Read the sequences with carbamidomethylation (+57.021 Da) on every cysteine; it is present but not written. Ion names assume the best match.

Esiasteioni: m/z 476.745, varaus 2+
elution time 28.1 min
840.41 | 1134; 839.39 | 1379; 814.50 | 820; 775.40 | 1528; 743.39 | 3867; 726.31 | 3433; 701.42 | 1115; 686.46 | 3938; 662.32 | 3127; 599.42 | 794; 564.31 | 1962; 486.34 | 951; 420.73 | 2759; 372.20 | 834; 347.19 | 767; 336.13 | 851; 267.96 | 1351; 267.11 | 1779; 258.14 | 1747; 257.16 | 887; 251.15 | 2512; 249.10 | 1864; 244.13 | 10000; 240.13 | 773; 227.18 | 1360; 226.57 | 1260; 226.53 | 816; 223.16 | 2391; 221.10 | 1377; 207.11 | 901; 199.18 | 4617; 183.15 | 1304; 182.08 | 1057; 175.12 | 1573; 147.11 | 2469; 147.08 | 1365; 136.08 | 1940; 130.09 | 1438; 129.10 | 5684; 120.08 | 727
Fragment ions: y1 (147.11), y3 (347.19), y6 (726.31), y7 (839.39), b2 (227.18), y1-H2O (129.10), y1-NH3 (130.09), y2-H2O (258.14), y6-CH4SO (662.32), y7-CH4SO (775.40), a2 (199.18)
Suggested sequence: ILTM[Oxidation]MAEK
Certainty: tentative
Also possible: ILTMM[Oxidation]AEK (tentative)
Localization is not certain.
Protein match: Ketoreductase domain-containing protein (Ferpe_0221, H9UA29); Location: 192-199; Taxon: Fervidobacterium pennivorans; Precursor neutral mass: 951.475 Da

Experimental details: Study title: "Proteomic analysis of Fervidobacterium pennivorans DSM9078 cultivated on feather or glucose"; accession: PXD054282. Source species: Fervidobacterium pennivorans DSM 9078. Experimental condition: strain: DSM 9078; genome: CP003260. The digesting enzyme was trypsin. Acquisition instrument: Orbitrap Exploris 480.